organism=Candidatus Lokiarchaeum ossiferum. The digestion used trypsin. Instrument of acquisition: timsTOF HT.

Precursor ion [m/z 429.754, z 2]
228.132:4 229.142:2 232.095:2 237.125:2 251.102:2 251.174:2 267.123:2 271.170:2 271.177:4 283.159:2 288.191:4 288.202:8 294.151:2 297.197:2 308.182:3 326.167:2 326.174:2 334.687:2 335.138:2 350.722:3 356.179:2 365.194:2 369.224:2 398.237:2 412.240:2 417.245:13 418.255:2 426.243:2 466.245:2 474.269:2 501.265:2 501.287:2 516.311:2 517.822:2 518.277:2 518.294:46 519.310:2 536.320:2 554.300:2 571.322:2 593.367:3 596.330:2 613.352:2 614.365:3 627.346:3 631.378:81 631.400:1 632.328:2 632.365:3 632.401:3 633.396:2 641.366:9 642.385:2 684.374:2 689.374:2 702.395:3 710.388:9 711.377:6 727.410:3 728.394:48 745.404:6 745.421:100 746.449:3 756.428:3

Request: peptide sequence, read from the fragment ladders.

The precursor m/z of 429.754 at charge 2+ translates to a neutral mass of 857.493 Da.

y series read C-terminus first; origin at water plus a proton (19.018):
y2 288.202: +269.184 = a gap, perhaps L/I + R
y3 417.245: +129.043 = E
y4 518.294: +101.049 = T
y5 631.378: +113.084 = L/I
y6 745.421: +114.043 = N
How far from the last y ion to MH+? 113.08 = L/I

From these steps alone: LNLTE{269.184}. L stands for leucine or isoleucine, which have the same mass.

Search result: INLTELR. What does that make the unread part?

Gap 269.184 -> LR (269.185)
Its calculated mass is 857.497 Da, and the precursor gives 857.493.

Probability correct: 99%
Assigned peaks:
  288.202 y2
  417.245 y3
  518.294 y4
  631.378 y5
  745.421 y6
  228.132 b2
  271.177 y2-NH3
  501.265 y4-NH3
  727.410 y6-H2O
  728.394 y6-NH3